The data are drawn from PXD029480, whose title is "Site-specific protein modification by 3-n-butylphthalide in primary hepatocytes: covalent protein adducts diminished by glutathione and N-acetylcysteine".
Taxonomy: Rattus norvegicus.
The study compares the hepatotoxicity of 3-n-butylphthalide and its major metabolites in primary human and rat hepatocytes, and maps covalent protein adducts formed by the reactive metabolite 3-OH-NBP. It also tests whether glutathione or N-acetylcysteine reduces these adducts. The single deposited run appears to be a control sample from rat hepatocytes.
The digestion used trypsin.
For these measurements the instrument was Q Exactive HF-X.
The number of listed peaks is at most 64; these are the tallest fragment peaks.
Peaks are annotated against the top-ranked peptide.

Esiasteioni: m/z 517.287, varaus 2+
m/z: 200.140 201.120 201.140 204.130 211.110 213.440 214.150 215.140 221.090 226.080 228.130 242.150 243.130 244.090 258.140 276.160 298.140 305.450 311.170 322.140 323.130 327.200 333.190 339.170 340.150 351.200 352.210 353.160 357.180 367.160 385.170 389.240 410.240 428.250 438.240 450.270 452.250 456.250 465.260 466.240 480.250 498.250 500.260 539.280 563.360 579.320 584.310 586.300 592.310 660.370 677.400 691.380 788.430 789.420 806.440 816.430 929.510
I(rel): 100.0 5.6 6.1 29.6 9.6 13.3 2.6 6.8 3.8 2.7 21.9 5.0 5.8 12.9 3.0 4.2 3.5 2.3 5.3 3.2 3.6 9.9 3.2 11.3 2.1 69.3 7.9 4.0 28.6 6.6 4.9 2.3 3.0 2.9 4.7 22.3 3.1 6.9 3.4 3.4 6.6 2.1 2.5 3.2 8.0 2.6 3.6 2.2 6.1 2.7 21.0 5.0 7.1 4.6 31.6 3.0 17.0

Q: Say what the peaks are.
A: y3+ +FGK 351.20, y4+ +V 450.27, y5+ +L 563.36, y6+ +N 677.40, y7+ +E 806.44, b2+ +NL 228.13, b3+ +E 357.18, b5+ +NL 584.31, y3-H2O+ 333.19, y6-NH3+ 660.37, y7-H2O+ 788.43, y7-NH3+ 789.42, b2-NH3+ 211.11, b3-H2O+ 339.17, b3-NH3+ 340.15, a2+ 200.14

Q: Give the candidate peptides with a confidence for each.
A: NLENLVFGK (0.99)

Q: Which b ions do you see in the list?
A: b2, b3 and b5.

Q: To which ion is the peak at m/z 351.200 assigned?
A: m/z 351.200 is assigned as y3+, that is, the last 3 residues (FGK), charge 1+.